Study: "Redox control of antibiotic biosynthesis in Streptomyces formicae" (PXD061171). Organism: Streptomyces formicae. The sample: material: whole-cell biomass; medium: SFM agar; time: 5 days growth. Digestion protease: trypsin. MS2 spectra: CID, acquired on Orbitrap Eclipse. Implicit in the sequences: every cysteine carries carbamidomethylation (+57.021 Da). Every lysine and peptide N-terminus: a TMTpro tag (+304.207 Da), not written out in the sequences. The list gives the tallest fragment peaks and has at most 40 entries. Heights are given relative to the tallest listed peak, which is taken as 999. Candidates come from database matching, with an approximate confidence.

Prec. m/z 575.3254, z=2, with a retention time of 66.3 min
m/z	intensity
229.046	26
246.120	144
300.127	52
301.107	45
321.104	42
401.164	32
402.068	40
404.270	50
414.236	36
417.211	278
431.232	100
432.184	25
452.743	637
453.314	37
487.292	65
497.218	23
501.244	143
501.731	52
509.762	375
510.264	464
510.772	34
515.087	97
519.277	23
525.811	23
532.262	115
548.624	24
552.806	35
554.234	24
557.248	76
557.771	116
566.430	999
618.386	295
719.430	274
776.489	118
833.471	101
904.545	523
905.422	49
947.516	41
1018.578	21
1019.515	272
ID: VDVTGGANL
Probability: 99%
Mods: only the fixed ones
Formula: C43[13C]7H85N11[15N]2O17
Calculated monoisotopic mass: 1148.6362 Da
Explained intensity: 25%
Backbone bonds with an ion: 6 of 8
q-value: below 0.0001
Precursor neutral mass: 1148.636 Da
Fragment ions:
229.046	26	n/a
246.120	144	n/a
300.127	52	n/a
301.107	45	n/a
321.104	42	n/a
401.164	32	n/a
402.068	40	n/a
404.270	50	b1
414.236	36	n/a
417.211	278	n/a
431.232	100	y5
432.184	25	n/a
452.743	637	n/a
453.314	37	n/a
487.292	65	n/a
497.218	23	n/a
501.244	143	n/a
501.731	52	n/a
509.762	375	n/a
510.264	464	n/a
510.772	34	n/a
515.087	97	n/a
519.277	23	n/a
525.811	23	n/a
532.262	115	y6
548.624	24	n/a
552.806	35	n/a
554.234	24	n/a
557.248	76	n/a
557.771	116	n/a
566.430	999	n/a
618.386	295	b3
719.430	274	b4
776.489	118	n/a
833.471	101	b6
904.545	523	b7
905.422	49	n/a
947.516	41	n/a
1018.578	21	b8
1019.515	272	n/a